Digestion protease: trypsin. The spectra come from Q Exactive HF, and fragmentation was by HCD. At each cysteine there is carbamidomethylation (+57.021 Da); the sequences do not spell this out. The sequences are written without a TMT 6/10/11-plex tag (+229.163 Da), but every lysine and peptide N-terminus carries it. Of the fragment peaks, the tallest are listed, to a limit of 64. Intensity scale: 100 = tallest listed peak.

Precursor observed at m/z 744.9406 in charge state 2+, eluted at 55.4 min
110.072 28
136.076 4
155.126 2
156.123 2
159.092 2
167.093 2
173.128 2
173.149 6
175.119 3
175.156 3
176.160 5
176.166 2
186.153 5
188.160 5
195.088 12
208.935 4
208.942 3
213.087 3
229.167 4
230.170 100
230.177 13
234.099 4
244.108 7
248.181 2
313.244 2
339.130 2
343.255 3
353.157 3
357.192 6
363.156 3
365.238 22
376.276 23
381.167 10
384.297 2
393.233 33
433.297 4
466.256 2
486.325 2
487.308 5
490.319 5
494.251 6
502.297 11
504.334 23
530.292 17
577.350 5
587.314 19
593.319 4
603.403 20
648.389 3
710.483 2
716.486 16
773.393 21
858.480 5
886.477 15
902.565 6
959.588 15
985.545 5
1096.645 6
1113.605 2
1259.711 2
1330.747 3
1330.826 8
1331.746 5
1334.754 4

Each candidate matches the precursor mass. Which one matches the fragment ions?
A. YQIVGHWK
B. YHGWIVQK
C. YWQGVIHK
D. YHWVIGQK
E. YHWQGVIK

B = YHGWIVQK. b and y ions that find a matching peak: 4 for A, 14 for B, 4 for C, 8 for D and 6 for E.

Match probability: 0.99
Peak assignments: 230.170 [whole tag] | 393.233 [b_1] | 110.072 [imm(H)] | 376.276 [y_1] | 504.334 [y_2] | 365.238 [a_1] | 773.393 [b_4] | 603.403 [y_3] | 587.314 [b_3] | 530.292 [b_2] | 716.486 [y_4] | 959.588 [y_6] | 886.477 [b_5] | 195.088 [int HG] | 502.297 [a_2] | 381.167 [int HGW] | 244.108 [int GW] | 902.565 [y_5] | 357.192 [int GWI] | 494.251 [int HGWI] | 1096.645 [y_7] | 487.308 [y_2-NH3] | 858.480 [a_5] | 985.545 [b_6] | 136.076 [imm(Y)] | 486.325 [y_2-H2O] | 1113.605 [b_7] | 167.093 [int HG-CO] | 159.092 [imm(W)]